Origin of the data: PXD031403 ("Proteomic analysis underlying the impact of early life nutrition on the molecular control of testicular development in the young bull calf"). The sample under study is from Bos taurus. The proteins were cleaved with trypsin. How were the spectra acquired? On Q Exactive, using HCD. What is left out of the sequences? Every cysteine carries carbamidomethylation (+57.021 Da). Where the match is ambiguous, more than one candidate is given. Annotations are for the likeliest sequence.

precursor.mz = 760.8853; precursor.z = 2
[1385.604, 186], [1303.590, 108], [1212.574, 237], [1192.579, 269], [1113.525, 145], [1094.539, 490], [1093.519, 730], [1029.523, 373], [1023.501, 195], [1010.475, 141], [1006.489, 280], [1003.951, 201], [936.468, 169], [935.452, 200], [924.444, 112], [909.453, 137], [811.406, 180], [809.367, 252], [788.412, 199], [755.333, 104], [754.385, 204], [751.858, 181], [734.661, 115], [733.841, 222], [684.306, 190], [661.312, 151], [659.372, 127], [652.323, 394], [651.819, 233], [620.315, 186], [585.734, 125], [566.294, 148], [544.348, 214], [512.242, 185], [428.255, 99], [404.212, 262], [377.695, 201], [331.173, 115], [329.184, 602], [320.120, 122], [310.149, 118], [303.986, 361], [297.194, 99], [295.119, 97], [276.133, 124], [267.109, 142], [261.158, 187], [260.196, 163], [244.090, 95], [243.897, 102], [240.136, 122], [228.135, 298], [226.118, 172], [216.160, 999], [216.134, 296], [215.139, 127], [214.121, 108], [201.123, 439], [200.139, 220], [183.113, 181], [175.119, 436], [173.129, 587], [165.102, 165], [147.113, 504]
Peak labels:
m/z 147.113: y1
m/z 173.129: a2
m/z 183.113: b2-H2O
m/z 201.123: b2
m/z 260.196: y2
m/z 329.184: b3
m/z 428.255: b4
m/z 544.348: y5
m/z 651.819: y12-H2O^2
m/z 652.323: y12-NH3^2
m/z 659.372: y6
m/z 788.412: y7
m/z 935.452: y8
m/z 1006.489: y9
m/z 1029.523: y10-CH4SO
m/z 1093.519: y10
m/z 1192.579: y11
First choice: TVQVSAM(ox)EDGNIIK, 0.99
Modifications: oxidation on M7
Calculated mass: 1519.7552 Da
Error: +0.6 ppm
Share of listed intensity explained: 37%
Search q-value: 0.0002
From protein: Gasdermin E (GSDME, E1BFC3)
Residues: 190-203
Organism: Bos taurus
Precursor neutral mass: 1519.756 Da
Stretches of unproven order: T1-V2, G10-I12